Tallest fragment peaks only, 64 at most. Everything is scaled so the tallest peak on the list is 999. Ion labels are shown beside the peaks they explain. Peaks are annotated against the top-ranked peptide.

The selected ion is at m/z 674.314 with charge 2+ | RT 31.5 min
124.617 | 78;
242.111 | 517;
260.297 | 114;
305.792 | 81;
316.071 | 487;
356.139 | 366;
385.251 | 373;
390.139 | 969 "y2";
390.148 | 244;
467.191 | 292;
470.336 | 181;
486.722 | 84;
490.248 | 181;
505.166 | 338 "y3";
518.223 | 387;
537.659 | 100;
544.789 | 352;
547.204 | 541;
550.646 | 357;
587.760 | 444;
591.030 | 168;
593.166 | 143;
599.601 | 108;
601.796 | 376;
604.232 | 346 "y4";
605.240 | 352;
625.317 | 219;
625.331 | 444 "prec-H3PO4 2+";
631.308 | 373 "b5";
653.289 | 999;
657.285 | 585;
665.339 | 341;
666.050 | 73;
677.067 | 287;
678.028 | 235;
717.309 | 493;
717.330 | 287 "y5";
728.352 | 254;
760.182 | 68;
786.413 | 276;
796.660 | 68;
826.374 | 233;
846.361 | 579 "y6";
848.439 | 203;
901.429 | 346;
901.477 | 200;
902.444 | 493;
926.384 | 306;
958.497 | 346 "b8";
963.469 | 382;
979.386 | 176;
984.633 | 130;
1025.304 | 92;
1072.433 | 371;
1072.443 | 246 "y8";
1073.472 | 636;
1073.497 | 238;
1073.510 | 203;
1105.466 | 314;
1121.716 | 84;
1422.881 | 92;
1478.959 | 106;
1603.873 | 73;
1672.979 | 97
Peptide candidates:
* FKPEELVDY[+79.9663]K	99%
Mods: phosphorylation on Y9; Molecular formula: C60H91N12O21P; Share of listed intensity explained: 21%; Backbone bonds with an ion: 6 of 9; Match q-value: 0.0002; Order not shown by the fragments: F1-K2, P3-E4, Y9-K10

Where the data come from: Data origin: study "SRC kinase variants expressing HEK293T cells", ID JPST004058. This sample is of Homo sapiens origin. Recorded for this sample: strain: HEK293T; material: cell lysate; extract: TiO2 phosphopeptide enrichment. The protease used was trypsin.